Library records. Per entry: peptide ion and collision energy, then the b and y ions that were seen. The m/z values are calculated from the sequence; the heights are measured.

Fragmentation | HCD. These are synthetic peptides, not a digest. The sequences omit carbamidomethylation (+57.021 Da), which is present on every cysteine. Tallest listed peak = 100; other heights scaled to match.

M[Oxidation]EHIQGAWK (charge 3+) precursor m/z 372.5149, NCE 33
147.113; 96 "y1"
167.100; 1 "y2 2+"
202.618; 4 "y3 2+"
231.129; 2 "y4 2+"
264.118; 2 "b4 2+"
333.192; 100 "y2"
404.229; 26 "y3"
414.144; 27 "b3"
420.230; 6 "y7 2+"
461.251; 98 "y4"
527.228; 5 "b4"
589.309; 23 "y5"
655.287; 1 "b5"
712.308; 2 "b6"
783.345; 1 "b7"

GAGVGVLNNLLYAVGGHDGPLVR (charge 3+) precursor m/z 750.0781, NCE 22
129.066; 1 "b2"
175.119; 2 "y1"
186.087; 7 "b3"
285.156; 35 "b4"
342.177; 11 "b5"
425.730; 1 "y8 2+"
441.246; 20 "b6"
454.241; 2 "y9 2+"
503.775; 1 "y10 2+"
539.294; 1 "y11 2+"
541.346; 2 "y5"
554.330; 10 "b7"
620.825; 3 "y12 2+"
656.373; 1 "y6"
668.373; 2 "b8"
677.367; 4 "y13 2+"
733.909; 3 "y14 2+"
782.416; 1 "b9"
790.931; 9 "y15 2+"
796.931; 1 "b17 2+"
847.952; 36 "y16 2+"
850.453; 1 "y8"
854.444; 1 "b18 2+"
904.494; 66 "y17 2+"
907.474; 3 "y9"
954.029; 16 "y18 2+"
982.539; 100 "y19 2+"
1006.543; 1 "y10"
1008.584; 1 "b11"
1032.073; 1 "y20 2+"
1060.584; 2 "y21 2+"
1077.580; 1 "y11"
1240.643; 1 "y12"

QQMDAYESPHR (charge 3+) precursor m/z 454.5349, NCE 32
156.593; 4 "y2 2+"
175.119; 48 "y1"
205.119; 21 "y3 2+"
248.635; 13 "y4 2+"
257.124; 7 "b2"
312.178; 20 "y2"
313.156; 1 "y5 2+"
388.165; 1 "b3"
394.688; 11 "y6 2+"
409.231; 83 "y3"
430.206; 5 "y7 2+"
487.720; 4 "y8 2+"
496.263; 100 "y4"
503.192; 2 "b4"
553.240; 2 "y9 2+"
574.229; 9 "b5"
625.305; 81 "y5"
737.292; 2 "b6"
788.369; 27 "y6"
859.406; 16 "y7"
974.433; 12 "y8"

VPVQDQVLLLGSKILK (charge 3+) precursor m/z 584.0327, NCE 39
147.113; 18 "y1"
197.128; 21 "b2"
260.197; 13 "y2"
294.708; 1 "y5 2+"
296.197; 4 "b3"
323.218; 4 "y6 2+"
373.281; 14 "y3"
379.760; 11 "y7 2+"
424.255; 9 "b4"
436.302; 3 "y8 2+"
492.844; 1 "y9 2+"
501.376; 7 "y4"
539.282; 14 "b5"
588.408; 9 "y5"
645.429; 75 "y6"
663.921; 1 "y12 2+"
667.341; 100 "b6"
727.951; 2 "y13 2+"
758.513; 53 "y7"
766.409; 56 "b7"
777.485; 1 "y14 2+"
826.011; 1 "y15 2+"
871.598; 31 "y8"
879.493; 16 "b8"
984.682; 13 "y9"
992.578; 2 "b9"
1083.750; 2 "y10"
1211.809; 1 "y11"
1326.836; 2 "y12"
1454.894; 1 "y13"

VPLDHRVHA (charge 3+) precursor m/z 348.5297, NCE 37
227.114; 26 "y2"
310.175; 43 "y5 2+"
367.688; 10 "y6 2+"
424.230; 8 "y7 2+"
472.757; 5 "y8 2+"
482.283; 19 "y4"
619.342; 100 "y5"
734.369; 29 "y6"
847.453; 19 "y7"

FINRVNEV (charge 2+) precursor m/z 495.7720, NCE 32
118.086; 11 "y1"
247.129; 2 "y2"
261.160; 8 "b2"
266.156; 2 "b4 2+"
315.690; 1 "b5 2+"
361.172; 2 "y3"
372.711; 2 "b6 2+"
375.203; 1 "b3"
422.238; 1 "y7 2+"
437.233; 1 "b7 2+"
460.240; 1 "y4"
531.304; 15 "b4"
616.341; 5 "y5"
630.372; 8 "b5"
730.384; 100 "y6"
744.415; 23 "b6"
843.468; 21 "y7"
873.458; 16 "b7"

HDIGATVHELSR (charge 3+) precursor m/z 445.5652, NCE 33
127.050; 2 "b2 2+"
175.119; 32 "y1"
212.103; 19 "b4 2+"
253.093; 65 "b2"
298.145; 3 "b6 2+"
321.172; 98 "y5 2+"
366.177; 16 "b3"
370.706; 10 "y6 2+"
375.235; 55 "y3"
416.209; 12 "b8 2+"
421.230; 7 "y7 2+"
423.199; 10 "b4"
456.749; 6 "y8 2+"
480.730; 8 "b9 2+"
485.259; 29 "y9 2+"
494.236; 25 "b5"
504.278; 100 "y4"
541.801; 9 "y10 2+"
595.283; 25 "b6"
599.315; 12 "y11 2+"
641.337; 94 "y5"
694.352; 19 "b7"
740.405; 19 "y6"
841.453; 15 "y7"
912.490; 5 "y8"
969.511; 22 "y9"

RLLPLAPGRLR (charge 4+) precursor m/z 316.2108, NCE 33
175.119; 19 "y1"
200.131; 1 "y5 3+"
222.656; 1 "y3 2+"
251.166; 4 "y4 2+"
270.192; 78 "b2"
288.203; 6 "y2"
293.856; 3 "y8 3+"
299.693; 78 "y5 2+"
335.211; 60 "y6 2+"
383.277; 100 "b3"
391.753; 37 "y7 2+"
440.280; 20 "y8 2+"
444.304; 1 "y3"
480.329; 2 "b4"
501.326; 7 "y4"
593.413; 7 "b5"
598.378; 24 "y5"
669.415; 11 "y6"
782.500; 4 "y7"

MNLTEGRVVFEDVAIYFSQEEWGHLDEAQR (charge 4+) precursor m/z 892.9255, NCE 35
175.119; 73 "y1"
246.091; 98 "b2"
303.178; 22 "y2"
359.175; 20 "b3"
374.215; 27 "y3"
463.228; 17 "y8 2+"
503.257; 64 "y4"
618.284; 57 "y5"
620.789; 15 "y10 2+"
685.310; 12 "y11 2+"
696.335; 31 "b12 2+"
731.368; 45 "y6"
792.856; 37 "y13 2+"
802.388; 19 "b7"
868.427; 53 "y7"
901.456; 25 "b8"
925.449; 100 "y8"
947.921; 20 "y15 2+"
1000.524; 49 "b9"
1100.541; 12 "b19 2+"
1111.528; 62 "y9"
1147.593; 24 "b10"
1240.571; 27 "y10"
1369.613; 30 "y11"
1391.662; 66 "b12"
1561.768; 14 "b14"

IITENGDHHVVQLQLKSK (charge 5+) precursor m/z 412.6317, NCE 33
147.113; 75 "y1"
159.113; 7 "y4 3+"
227.175; 31 "b2"
234.145; 100 "y2"
328.223; 9 "b3"
362.240; 57 "y3"
475.324; 77 "y4"
603.382; 57 "y5"
658.893; 14 "y11 2+"
716.466; 49 "y6"
801.939; 10 "y14 2+"
844.525; 27 "y7"
943.594; 32 "y8"

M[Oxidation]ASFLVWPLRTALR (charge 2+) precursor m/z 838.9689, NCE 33
175.119; 100 "y1"
219.080; 26 "b2"
306.112; 8 "b3"
413.767; 8 "y7 2+"
460.288; 8 "y4"
506.806; 19 "y8 2+"
566.264; 13 "b5"
612.882; 6 "y10 2+"
616.389; 5 "y5"
665.333; 7 "b6"
686.417; 11 "y11 2+"
729.933; 13 "y12 2+"
765.451; 49 "y13 2+"
826.526; 31 "y7"
1012.605; 27 "y8"
1111.673; 12 "y9"
1502.819; 15 "b13"

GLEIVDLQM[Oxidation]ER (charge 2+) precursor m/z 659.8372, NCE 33
171.113; 94 "b2"
175.119; 11 "y1"
300.155; 100 "b3"
304.162; 6 "y2"
346.673; 2 "y5 2+"
404.187; 1 "y6 2+"
413.239; 18 "b4"
451.197; 11 "y3"
453.721; 2 "y7 2+"
510.263; 1 "y8 2+"
512.308; 2 "b5"
579.255; 16 "y4"
627.335; 1 "b6"
692.340; 19 "y5"
740.419; 1 "b7"
807.367; 44 "y6"
906.435; 42 "y7"
1019.519; 13 "y8"
1148.562; 5 "y9"